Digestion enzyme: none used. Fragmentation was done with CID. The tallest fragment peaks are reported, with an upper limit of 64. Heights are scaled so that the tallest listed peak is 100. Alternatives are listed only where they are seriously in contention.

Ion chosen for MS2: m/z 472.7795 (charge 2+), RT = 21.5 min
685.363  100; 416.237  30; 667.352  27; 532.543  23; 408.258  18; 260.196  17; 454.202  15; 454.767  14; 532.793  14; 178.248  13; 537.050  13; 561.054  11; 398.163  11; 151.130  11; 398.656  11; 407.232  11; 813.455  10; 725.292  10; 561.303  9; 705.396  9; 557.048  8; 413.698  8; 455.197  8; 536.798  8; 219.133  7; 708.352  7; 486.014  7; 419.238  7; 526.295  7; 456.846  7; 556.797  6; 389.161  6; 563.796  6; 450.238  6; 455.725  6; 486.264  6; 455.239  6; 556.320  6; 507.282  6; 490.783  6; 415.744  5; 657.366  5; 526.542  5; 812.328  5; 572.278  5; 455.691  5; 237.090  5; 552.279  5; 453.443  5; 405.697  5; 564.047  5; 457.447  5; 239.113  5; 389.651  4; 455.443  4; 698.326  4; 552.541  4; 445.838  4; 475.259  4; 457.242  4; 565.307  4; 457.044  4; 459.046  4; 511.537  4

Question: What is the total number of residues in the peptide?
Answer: It contains 8 residues.

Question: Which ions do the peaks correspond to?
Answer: y2 260.20; b7²⁺ 407.23; y7²⁺ 408.26; b5 572.28; a6 657.37; b6-H2O 667.35; b6 685.36; b7 813.46

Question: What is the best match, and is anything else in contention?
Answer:
#1 ERTQGIKL [90%]

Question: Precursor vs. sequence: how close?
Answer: We calculate m/z 472.7798, so the error is -0.7 ppm.

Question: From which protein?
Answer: Proteasome activator complex subunit 4 (PSME4, Q14997), residues 1566 to 1573.

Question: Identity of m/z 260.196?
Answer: m/z 260.196 = y2; the last 2 residues (KL), charge 1+.

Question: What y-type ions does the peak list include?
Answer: y2 and y7.